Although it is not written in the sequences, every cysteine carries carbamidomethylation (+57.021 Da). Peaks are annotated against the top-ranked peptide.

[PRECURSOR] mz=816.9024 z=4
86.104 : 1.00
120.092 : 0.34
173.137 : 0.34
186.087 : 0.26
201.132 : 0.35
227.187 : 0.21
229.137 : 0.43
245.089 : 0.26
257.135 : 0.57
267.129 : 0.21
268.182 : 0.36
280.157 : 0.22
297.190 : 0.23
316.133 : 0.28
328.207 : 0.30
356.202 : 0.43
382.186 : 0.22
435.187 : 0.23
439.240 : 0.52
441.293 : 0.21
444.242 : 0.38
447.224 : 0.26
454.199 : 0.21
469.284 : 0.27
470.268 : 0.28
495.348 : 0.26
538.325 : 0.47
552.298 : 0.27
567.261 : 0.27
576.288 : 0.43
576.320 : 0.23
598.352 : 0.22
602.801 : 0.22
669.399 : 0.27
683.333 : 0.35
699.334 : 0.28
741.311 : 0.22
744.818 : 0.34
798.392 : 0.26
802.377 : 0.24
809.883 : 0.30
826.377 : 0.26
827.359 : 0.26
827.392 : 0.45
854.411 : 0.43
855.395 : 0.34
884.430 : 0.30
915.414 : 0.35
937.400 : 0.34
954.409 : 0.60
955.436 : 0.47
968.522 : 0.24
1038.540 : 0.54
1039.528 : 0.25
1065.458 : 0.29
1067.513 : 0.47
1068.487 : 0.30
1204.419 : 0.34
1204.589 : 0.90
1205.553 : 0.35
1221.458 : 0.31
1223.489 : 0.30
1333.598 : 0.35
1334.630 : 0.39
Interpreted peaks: [(447.224, "y_4"), (826.377, "y_7 +SYE"), (954.409, "y_8 +Q"), (1067.513, "y_9 +L"), (1204.589, "y_10 +H"), (1333.598, "y_11 +E"), (809.883, "y_13++ +VW"), (186.087, "b_3 +AGG"), (469.284, "b_6 +AVL"), (669.399, "b_8 +SI"), (937.400, "y_8-NH3")]
Top hit: AGGAVLSILDEMENVFVWEHLQSYEGQSR
Certainty: high
Mods: none; Formula: C144H218N38O47S; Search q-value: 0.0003; Taxon: Homo sapiens; Residues the ladder does not order: A1-G3, A4-L6, S7-I8, L9-F16, V17-W18, S23-E25, G26-R29

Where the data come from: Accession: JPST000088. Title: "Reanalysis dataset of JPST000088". Sample organism: Homo sapiens. Protease used: trypsin. Instrument for these spectra: TripleTOF 5600.